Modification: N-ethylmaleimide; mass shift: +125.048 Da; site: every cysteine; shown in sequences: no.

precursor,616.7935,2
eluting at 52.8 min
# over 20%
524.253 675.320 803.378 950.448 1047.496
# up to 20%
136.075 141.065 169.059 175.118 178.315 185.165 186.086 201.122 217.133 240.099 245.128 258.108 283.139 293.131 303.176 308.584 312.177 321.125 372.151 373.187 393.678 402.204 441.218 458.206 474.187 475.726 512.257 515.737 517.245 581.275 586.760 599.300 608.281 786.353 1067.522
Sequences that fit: {"ANPFQYAEHR": 0.99}
Modifications: none | Monoisotopic mass: 1231.5734 Da | Intensity explained: 83% | Precursor neutral mass: 1231.572 Da | Cleavage: one end was not made by the enzyme | Stretches of unproven order: none
What each peak is: {"175.118": "y1 +R", "312.177": "y2 +H", "441.218": "y3 +E", "512.257": "y4 +A", "675.320": "y5 +Y", "803.378": "y6 +Q", "950.448": "y7 +F", "475.726": "y7^2+", "1047.496": "y8 +P", "524.253": "y8^2+", "581.275": "y9^2+ +N", "186.086": "b2 +AN", "283.139": "b3 +P", "786.353": "y6-NH3", "393.678": "y6-NH3^2+", "515.737": "y8-NH3^2+", "169.059": "b2-NH3", "608.281": "prec-NH3^2+", "217.133": "internal-PF-CO", "245.128": "internal-PF", "373.187": "internal-PFQ", "136.075": "immonium Y"}

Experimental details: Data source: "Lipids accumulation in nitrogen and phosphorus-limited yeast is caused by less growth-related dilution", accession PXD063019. The study's record names Yarrowia lipolytica and Rhodotorula toruloides. The sample: strain: IFO0880; material: cells; method: label-free data-dependent acquisition, Orbitrap Fusion Lumos. Cleavage enzyme: trypsin. Fragmentation: HCD.